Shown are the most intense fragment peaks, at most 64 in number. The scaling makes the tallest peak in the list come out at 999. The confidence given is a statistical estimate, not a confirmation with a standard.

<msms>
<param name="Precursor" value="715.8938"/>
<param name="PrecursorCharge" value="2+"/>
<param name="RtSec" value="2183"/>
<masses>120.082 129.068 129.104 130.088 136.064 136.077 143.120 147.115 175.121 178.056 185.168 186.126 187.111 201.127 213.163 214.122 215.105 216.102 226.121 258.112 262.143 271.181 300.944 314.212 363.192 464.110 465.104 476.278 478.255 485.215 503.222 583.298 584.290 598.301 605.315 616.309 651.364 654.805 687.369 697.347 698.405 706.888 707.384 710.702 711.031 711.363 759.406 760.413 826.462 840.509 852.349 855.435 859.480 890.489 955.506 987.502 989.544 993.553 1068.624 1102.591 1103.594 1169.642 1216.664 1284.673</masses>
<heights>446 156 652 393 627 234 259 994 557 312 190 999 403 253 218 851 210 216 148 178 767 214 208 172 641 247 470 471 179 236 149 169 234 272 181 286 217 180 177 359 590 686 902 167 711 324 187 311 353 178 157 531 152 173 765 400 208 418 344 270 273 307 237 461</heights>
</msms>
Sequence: RAGINSVQELTDK (0.99)
Modified residues: none | Theoretical neutral mass: 1429.7525 Da | Explained intensity: 36% | Cleavages seen: 6 of 12 | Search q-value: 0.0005 | Precursor neutral mass: 1429.773 Da | Order not shown by the fragments: R1-V7
Peak assignments:
147.115: y1
707.384: precursor-NH3²⁺
262.143: y2
955.506: b9
706.888: precursor-H2O²⁺
129.104: y1-H2O
363.192: y3
698.405: b7
476.278: y4
1284.673: b12
130.088: y1-NH3
826.462: b8
1169.642: b11
605.315: y5
478.255: b9²⁺

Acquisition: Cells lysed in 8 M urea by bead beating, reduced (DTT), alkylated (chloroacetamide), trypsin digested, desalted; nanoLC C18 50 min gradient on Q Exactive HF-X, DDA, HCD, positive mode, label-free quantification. Experimental condition: material: bacterial cells; medium: meat simulation medium; time: exponential growth phase. The proteins underwent trypsin digestion. The measurements used Q Exactive HF-X as the mass spectrometer and HCD for fragmentation.